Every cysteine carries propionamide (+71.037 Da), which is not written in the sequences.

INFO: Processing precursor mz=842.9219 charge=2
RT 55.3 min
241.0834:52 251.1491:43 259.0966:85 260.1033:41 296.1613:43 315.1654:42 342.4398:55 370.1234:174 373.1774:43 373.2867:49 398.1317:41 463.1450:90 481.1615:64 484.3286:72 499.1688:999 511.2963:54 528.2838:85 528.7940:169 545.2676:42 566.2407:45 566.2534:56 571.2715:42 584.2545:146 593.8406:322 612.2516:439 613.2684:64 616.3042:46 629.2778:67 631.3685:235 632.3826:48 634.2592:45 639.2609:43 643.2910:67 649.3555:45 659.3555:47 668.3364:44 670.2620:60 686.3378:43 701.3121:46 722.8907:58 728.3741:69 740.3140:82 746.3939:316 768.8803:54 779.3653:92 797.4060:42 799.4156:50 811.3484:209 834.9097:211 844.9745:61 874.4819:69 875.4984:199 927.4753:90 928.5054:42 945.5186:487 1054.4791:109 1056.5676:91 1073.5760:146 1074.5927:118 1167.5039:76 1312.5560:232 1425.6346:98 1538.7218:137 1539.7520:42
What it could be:
#1 [Gln->pyro-Glu]-QEEELQAKDEELLK (very high, 99%)
Calculated mass: 1683.8203 Da
Matched intensity: 65%
Cleavages seen: 11 of 13
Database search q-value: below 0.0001
Protein's organism: Homo sapiens
Peaks accounted for: 499.1688 b4 | 945.5186 y8 | 612.2516 b5 | 593.8406 y10²⁺ | 746.3939 y6 | 631.3685 y5 | 1312.5560 b11 | 811.3484 b7 | 370.1234 b3 | 1073.5760 y9 | 584.2545 a5 | 1538.7218 b13 | 1054.4791 b9 | 1425.6346 b12 | 1056.5676 y9-NH3 | 528.2838 y9-H2O²⁺ | 740.3140 b6 | 728.3741 y6-H2O | 874.4819 y7 | 481.1615 b4-H2O | 722.8907 y12²⁺ | 241.0834 b2 | 373.2867 y3 | 649.3555 y11-H2O²⁺ | 928.5054 y8-NH3 | 315.1654 AKD internal

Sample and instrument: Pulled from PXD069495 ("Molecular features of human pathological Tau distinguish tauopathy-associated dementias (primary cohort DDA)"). Sample species: Homo sapiens. Experimental condition: material: cerebral cortex; clinical group: Alzheimer disease; extract: sarkosyl-insoluble fraction. The protein sample was treated with trypsin for digestion. For these measurements the instrument was timsTOF Pro.